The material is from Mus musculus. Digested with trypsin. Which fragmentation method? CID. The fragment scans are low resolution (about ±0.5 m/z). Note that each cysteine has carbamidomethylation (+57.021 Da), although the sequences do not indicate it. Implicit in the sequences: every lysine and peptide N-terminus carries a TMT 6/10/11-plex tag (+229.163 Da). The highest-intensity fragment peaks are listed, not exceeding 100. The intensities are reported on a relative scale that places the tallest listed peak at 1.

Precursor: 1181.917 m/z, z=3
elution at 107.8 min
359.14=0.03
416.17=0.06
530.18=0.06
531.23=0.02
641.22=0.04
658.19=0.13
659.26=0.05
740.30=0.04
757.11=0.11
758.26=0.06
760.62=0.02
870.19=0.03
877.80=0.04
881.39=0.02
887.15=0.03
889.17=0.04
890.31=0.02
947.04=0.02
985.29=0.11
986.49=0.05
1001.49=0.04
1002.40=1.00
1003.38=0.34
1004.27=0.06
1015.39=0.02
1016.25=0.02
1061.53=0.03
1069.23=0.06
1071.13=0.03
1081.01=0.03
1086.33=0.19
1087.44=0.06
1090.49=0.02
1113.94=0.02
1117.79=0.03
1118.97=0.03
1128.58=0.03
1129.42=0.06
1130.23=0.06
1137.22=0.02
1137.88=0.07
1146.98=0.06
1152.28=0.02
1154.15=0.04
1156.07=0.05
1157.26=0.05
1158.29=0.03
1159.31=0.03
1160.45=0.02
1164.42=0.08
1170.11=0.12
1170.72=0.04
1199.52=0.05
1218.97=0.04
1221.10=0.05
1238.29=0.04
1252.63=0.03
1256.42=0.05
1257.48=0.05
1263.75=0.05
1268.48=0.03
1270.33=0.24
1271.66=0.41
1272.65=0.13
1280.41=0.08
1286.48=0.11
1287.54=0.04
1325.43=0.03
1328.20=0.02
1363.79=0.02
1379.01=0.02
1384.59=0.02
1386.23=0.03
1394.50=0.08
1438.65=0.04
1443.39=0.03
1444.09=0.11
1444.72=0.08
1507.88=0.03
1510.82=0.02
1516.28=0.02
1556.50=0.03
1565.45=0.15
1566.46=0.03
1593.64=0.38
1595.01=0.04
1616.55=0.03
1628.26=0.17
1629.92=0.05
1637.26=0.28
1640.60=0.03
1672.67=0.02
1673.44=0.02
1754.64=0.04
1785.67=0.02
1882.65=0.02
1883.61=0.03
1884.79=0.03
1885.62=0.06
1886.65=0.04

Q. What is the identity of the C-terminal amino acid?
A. Arginine (R).

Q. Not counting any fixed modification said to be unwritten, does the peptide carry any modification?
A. None.

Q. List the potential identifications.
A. ECQNQIPGNPCILEFEVSITDLVQNGSPR
Est. probability: 0.99
Close rivals: none found

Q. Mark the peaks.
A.
* 1002.40 = b6
* 1271.66 = y23++
* 1593.64 = b26++ or y28++
* 1003.38 = b6 isotope
* 1637.26 = b27++
* 1270.33 = b9
* 1086.33 = y10
* 1628.26 = b27-NH3++ or b27-H2O++
* 658.19 = y6
* 1286.48 = y12
* 985.29 = y9
* 1444.09 = b23++
* 757.11 = y7
* 1394.50 = b22++
* 1164.42 = b18-H2O++ or b18-NH3++
* 416.17 = y4
* 758.26 = y7 isotope
* 530.18 = y5
* 1087.44 = y10 isotope
* 1199.52 = y11
* 659.26 = y6 isotope
* 986.49 = y9 isotope
* 1287.54 = y12 isotope
* 889.17 = b5
* 870.19 = y8
* 1640.60 = b12
* 1268.48 = y12-H2O
* 1883.61 = b14 isotope
* 1882.65 = b14
* 1015.39 = b15++
* 531.23 = y5 isotope
* 890.31 = b5 isotope